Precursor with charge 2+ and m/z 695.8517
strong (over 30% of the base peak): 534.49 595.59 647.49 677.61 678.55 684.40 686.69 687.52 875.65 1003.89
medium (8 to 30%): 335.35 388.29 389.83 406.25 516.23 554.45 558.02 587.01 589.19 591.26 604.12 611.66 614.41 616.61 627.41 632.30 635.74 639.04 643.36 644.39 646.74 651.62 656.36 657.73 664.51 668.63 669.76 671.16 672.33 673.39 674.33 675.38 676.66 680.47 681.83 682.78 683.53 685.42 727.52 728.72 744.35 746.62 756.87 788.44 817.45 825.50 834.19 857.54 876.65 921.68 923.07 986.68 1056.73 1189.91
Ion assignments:
ion	m/z
y3	335.35
b3	388.29
y4	406.25
b4	516.23
y5	534.49
y10(2+)	595.59
b5-H2O	627.41
y11(2+)	639.04
y6	647.49
precursor-H2O(2+)	686.69
b6-NH3	727.52
b6	744.35
y7	746.62
b7	857.54
y8	875.65
y8 M+1	876.65
y9-NH3	986.68
y9	1003.89
b9	1056.73
y10	1189.91
Sequence: NSWQEVLQASTK
Confidence: 99%
Formula: C60H95N17O21; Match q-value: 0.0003; Source protein: ATP-binding cassette transporter (SmABCB24, D8RT13); Position in protein: 189-200; Observed mass: 1389.689 Da; Residues the ladder does not order: S10-K12

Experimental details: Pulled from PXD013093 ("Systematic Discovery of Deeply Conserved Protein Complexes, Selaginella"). The sample was taken from Selaginella moellendorffii. Sample conditions: run type: fraction series; material: green tissue; extract: native protein extract, size exclusion chromatography; fraction: SEC fraction 30. Peptides were generated by digestion with trypsin. Run on Orbitrap Fusion Lumos. Expect fragment mass errors of up to 0.5 m/z.